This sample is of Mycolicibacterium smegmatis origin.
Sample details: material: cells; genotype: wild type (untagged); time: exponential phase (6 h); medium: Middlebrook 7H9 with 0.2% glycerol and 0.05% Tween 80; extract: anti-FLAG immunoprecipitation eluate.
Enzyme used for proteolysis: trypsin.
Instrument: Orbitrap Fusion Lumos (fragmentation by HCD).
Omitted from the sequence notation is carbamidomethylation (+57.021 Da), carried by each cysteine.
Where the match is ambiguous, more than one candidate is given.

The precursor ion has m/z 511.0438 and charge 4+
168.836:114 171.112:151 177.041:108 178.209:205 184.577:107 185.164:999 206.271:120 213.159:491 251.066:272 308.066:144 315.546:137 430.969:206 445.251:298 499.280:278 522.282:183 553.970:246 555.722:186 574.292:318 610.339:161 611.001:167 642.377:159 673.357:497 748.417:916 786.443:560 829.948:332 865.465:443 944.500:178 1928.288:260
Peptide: VLVAYPDRNKVLVEGVNR (secure)
Mods: none | Molecular formula: C91H153N27O26 | Calculated mass: 2040.1480 Da | Explained intensity: 68% | Cleavages seen: 9 of 17 | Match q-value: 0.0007 | Taxon: Mycolicibacterium smegmatis | Neutral mass: 2040.146 Da
Fragment assignments: int. VA = 171.112 | a2 = 185.164 | b2 = 213.159 | y4 = 445.251 | y13+++ = 499.280 | y5 = 574.292 | y16+++ = 610.339 | y11++ = 642.377 | y6 = 673.357 | y13++ = 748.417 | y7 = 786.443 | y14++ = 829.948 | y15++ = 865.465